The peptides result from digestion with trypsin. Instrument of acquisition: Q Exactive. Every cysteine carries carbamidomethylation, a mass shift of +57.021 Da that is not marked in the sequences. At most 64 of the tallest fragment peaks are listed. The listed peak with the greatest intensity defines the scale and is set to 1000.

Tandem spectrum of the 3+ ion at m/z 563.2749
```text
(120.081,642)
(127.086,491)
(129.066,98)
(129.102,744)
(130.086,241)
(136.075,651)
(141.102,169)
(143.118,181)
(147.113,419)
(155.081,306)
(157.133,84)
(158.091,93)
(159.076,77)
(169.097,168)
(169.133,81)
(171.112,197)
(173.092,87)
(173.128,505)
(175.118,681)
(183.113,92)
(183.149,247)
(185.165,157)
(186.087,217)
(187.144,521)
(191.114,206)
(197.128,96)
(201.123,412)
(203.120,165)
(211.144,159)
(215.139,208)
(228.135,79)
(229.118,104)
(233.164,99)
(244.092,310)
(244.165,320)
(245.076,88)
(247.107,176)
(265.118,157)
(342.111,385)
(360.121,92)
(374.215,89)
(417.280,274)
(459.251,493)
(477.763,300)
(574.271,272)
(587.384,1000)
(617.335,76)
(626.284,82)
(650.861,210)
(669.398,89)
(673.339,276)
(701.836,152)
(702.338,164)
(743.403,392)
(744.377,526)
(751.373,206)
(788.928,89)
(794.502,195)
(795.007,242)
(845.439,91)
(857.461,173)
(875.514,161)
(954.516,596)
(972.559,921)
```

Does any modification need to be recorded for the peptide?
Reportable modification: yes; oxidation on M3.

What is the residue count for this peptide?
The peptide is 15 residues long.

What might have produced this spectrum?
* ETM[+15.9949]GADIPLAVDHFR, 0.99

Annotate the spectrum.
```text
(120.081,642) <imm F>
(127.086,491) <unknown>
(129.066,98) <unknown>
(129.102,744) <unknown>
(130.086,241) <unknown>
(136.075,651) <unknown>
(141.102,169) <unknown>
(143.118,181) <unknown>
(147.113,419) <unknown>
(155.081,306) <unknown>
(157.133,84) <unknown>
(158.091,93) <y1-NH3+>
(159.076,77) <unknown>
(169.097,168) <unknown>
(169.133,81) <unknown>
(171.112,197) <unknown>
(173.092,87) <unknown>
(173.128,505) <unknown>
(175.118,681) <y1+>
(183.113,92) <unknown>
(183.149,247) <unknown>
(185.165,157) <unknown>
(186.087,217) <unknown>
(187.144,521) <unknown>
(191.114,206) <unknown>
(197.128,96) <unknown>
(201.123,412) <unknown>
(203.120,165) <unknown>
(211.144,159) <unknown>
(215.139,208) <unknown>
(228.135,79) <unknown>
(229.118,104) <unknown>
(233.164,99) <unknown>
(244.092,310) <internal GAD>
(244.165,320) <unknown>
(245.076,88) <unknown>
(247.107,176) <unknown>
(265.118,157) <unknown>
(342.111,385) <unknown>
(360.121,92) <b3-H2O+>
(374.215,89) <unknown>
(417.280,274) <unknown>
(459.251,493) <y3+>
(477.763,300) <y8++>
(574.271,272) <y4+>
(587.384,1000) <unknown>
(617.335,76) <unknown>
(626.284,82) <unknown>
(650.861,210) <unknown>
(669.398,89) <unknown>
(673.339,276) <y5+>
(701.836,152) <unknown>
(702.338,164) <unknown>
(743.403,392) <unknown>
(744.377,526) <y6+>
(751.373,206) <unknown>
(788.928,89) <unknown>
(794.502,195) <unknown>
(795.007,242) <unknown>
(845.439,91) <unknown>
(857.461,173) <y7+>
(875.514,161) <unknown>
(954.516,596) <y8+>
(972.559,921) <unknown>
```

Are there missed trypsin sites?
No missed sites.